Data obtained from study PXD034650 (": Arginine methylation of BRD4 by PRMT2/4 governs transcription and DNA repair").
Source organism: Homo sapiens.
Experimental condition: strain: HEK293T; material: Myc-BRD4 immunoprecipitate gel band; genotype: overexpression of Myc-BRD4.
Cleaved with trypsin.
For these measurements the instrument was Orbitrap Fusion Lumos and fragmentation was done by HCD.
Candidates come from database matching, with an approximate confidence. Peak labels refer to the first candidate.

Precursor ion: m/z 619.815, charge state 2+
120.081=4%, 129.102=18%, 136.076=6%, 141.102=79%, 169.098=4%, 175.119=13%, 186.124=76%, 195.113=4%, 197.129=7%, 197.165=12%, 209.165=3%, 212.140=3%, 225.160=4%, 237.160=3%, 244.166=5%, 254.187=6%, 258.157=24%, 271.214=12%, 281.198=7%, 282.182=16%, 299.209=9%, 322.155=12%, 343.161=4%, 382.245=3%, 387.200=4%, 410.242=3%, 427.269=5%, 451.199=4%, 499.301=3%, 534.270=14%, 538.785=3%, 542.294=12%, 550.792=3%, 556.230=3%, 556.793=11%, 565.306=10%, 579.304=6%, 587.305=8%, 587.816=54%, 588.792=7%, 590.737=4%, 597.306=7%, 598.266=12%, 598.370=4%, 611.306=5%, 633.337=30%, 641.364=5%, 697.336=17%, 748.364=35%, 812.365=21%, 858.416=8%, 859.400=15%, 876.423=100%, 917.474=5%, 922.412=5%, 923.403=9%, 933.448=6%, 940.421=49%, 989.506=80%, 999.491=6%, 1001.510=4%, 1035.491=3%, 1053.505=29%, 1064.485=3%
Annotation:
ion	m/z
F immonium	120.081
y1	175.119
y2-CH4SO	258.157
a2	271.214
b2-H2O	281.198
b2-NH3	282.182
b2	299.209
y2	322.155
internal QDV	343.161
y3-CH4SO	387.200
b3-NH3	410.242
b3	427.269
y3	451.199
y4-CH4SO	534.270
b4	542.294
precursor-CH4SO²⁺	587.816
y4	598.266
precursor-NH3²⁺	611.306
y5-CH4SO	633.337
b5	641.364
y5	697.336
y6-CH4SO	748.364
y6	812.365
y7-CH4SO	876.423
b7	917.474
y7-H2O	922.412
y7-NH3	923.403
y7	940.421
y8-CH4SO	989.506
y8-H2O	1035.491
y8	1053.505
Candidate sequences: {"K(cam)LQDVFEM(ox)R": "65%", "(cam)-KLQDVFEM(ox)R": "25%"}
Positional isomers that this scan does not fully resolve.
Neutral mass: 1237.615 Da